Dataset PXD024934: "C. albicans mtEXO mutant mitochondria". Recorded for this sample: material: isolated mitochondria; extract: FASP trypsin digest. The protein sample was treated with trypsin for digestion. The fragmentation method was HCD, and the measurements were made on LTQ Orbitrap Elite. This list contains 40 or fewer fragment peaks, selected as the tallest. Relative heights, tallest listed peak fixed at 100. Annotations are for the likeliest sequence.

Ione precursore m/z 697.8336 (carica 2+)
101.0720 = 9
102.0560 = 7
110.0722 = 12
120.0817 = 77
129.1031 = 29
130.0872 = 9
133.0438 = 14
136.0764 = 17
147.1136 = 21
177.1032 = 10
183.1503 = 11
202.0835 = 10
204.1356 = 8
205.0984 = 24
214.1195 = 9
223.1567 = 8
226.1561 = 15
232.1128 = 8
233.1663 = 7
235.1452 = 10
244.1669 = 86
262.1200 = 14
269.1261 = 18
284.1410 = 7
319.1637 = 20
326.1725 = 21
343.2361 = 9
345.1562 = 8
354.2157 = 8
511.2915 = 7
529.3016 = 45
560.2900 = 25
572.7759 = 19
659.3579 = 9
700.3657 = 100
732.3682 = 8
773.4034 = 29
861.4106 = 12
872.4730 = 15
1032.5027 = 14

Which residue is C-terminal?
Residue: lysine (K).

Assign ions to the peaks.
y1+ +K (147.11); y2+ +P (244.17); y3+ +V (343.24); y5+ +GC[Carbamidomethyl] (560.29); y6+ +V (659.36); y7+ +N (773.40); y8+ +V (872.47); y9+ +C[Carbamidomethyl] (1032.50); b2+ +FG (205.10); b3+ +G (262.12); y1-H2O+ (129.10); y1-NH3+ (130.09); y2-H2O+ (226.16); b4-H2O+ (345.16); a2+ (177.10); int. VN (214.12); Imm-F (120.08); Imm-C(cam) (133.04)

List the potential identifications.
1. FGGTC[Carbamidomethyl]VNVGC[Carbamidomethyl]VPK (prob. 99%)

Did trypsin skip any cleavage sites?
No missed sites.

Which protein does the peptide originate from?
Glutathione reductase (GLR1, Q59NQ5), residues 73 to 85.

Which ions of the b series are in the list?
b2 and b3.

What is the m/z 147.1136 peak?
That's y1+ at m/z 147.1136, in other words the last residue (K), charge 1+.